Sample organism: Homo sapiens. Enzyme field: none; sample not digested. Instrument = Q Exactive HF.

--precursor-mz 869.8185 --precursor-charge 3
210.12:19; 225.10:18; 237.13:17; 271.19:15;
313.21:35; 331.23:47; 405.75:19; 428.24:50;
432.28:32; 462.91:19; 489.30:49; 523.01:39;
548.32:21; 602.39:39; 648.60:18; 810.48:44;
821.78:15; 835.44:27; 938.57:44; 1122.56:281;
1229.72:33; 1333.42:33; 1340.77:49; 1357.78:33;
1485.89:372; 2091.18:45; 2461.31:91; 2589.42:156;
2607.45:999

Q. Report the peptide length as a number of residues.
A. Length: 21 residues.

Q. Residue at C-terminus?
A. Lysine (K).

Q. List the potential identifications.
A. {"RRDQKWHDKQYKKAHLGTALK": "99%"}

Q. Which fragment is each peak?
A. 313.21 [b2]; 331.23 [y3]; 405.75 [y8²⁺]; 428.24 [b3]; 432.28 [y4]; 489.30 [y5]; 548.32 [internal KQYK]; 602.39 [y6]; 810.48 [y8]; 835.44 [b12²⁺]; 938.57 [y9]; 1122.56 [b8]; 1229.72 [y11]; 1340.77 [y12-NH3]; 1357.78 [y12]; 1485.89 [y13]; 2461.31 [b20]; 2607.45 [prec]

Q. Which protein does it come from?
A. Small ribosomal subunit protein uS12 (RPS23, P62266), residues 17 to 37.

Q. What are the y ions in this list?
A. y3, y4, y5, y6, y8, y9, y11, y12 and y13.